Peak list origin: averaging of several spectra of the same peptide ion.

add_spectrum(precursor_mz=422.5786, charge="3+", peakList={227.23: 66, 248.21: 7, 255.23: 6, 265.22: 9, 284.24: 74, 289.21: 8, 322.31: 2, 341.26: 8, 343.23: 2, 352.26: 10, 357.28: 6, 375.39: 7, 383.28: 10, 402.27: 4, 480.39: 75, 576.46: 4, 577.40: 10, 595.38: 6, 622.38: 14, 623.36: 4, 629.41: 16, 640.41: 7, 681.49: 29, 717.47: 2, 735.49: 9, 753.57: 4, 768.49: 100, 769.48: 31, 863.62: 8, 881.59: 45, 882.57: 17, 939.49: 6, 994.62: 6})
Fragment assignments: 284.24: y2 | 383.28: y3 | 480.39: y4 | 681.49: y6 | 341.26: y6++ | 768.49: y7 | 881.59: y8 | 994.62: y9 | 576.46: y5-H2O | 577.40: y5-NH3 | 863.62: y8-H2O | 357.28: a4 | 769.48: y7 iso1 | 882.57: y8 iso1
Proposed peptide: SALLLSSNPVHK
Certainty: secure
Other contenders: none close
Modifications: none | Monoisotopic mass: 1264.7139 Da | Explained intensity: 69% | Cleavages seen: 7 of 11

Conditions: Sample from Zea mays. The spectra were recorded with HCD fragmentation. The fragment scans are low resolution (about ±0.5 m/z).